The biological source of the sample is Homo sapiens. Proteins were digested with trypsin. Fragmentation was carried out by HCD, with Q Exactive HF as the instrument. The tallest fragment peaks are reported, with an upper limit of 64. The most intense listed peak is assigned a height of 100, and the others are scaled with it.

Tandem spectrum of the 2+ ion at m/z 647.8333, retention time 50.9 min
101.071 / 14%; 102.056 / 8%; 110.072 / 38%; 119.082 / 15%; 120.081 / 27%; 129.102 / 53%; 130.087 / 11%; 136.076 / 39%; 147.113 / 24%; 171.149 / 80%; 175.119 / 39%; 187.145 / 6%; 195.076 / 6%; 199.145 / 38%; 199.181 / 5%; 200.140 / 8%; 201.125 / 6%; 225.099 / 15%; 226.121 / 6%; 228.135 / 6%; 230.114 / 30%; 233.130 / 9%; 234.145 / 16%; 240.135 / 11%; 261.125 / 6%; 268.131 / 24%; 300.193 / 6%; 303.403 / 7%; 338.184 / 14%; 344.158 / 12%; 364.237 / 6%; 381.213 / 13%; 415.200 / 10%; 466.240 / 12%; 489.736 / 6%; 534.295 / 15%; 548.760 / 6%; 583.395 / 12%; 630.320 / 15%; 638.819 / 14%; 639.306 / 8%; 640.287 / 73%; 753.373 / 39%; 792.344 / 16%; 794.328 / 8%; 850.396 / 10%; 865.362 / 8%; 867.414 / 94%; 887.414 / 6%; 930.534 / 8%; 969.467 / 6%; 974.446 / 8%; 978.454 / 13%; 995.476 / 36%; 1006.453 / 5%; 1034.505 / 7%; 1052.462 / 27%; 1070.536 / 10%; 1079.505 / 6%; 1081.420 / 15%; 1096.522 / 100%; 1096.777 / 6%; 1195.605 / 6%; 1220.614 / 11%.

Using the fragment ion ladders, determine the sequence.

Precursor record: m/z 647.8333 | charge 2+ | neutral mass 1293.652 Da.

y ions read from the C-terminal end; the starting point is water plus a proton (19.018):
y1 175.119: +156.101 = R
y2 338.184: +163.065 = Y
y3 466.240: +128.056 = Q
y? 640.287: +174.047 = a mass that would fit S + S
y? 753.373: +113.086 = L/I
y? 867.414: +114.041 = N
y? 995.476: +128.062 = Q
y? 1096.522: +101.046 = T
y? 1195.605: +99.083 = V
Gap from the last y ion to MH+: 99.05 = V

b ions in order from the N-terminus, measured from a proton (1.007):
b2 199.145: +198.138 = a mass that would fit V + V
b3 300.193: +101.048 = T

Result: VVTQNL(174.047 Da)QYR, incomplete where a mass is shown. Read L as L or I.

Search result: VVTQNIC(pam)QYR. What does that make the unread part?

C(pam) weighs 174.046, for the gap of 174.047.
Total: 1293.650 Da calculated, 1293.652 Da from the precursor.

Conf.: probable, 90%
Assigned peaks: 175.119 y_1 | 338.184 y_2 | 466.240 y_3 | 640.287 y_4 | 753.373 y_5 | 867.414 y_6 | 995.476 y_7 | 1096.522 y_8 | 548.760 y_8^2 | 1195.605 y_9 | 199.145 b_2 | 300.193 b_3 | 850.396 y_6-NH3 | 978.454 y_7-NH3 | 1079.505 y_8-NH3 | 171.149 a_2 | 200.140 NI-CO internal | 201.125 VT internal | 228.135 NI internal | 230.114 TQ internal | 344.158 TQN internal | 101.071 Q immonium | 136.076 Y immonium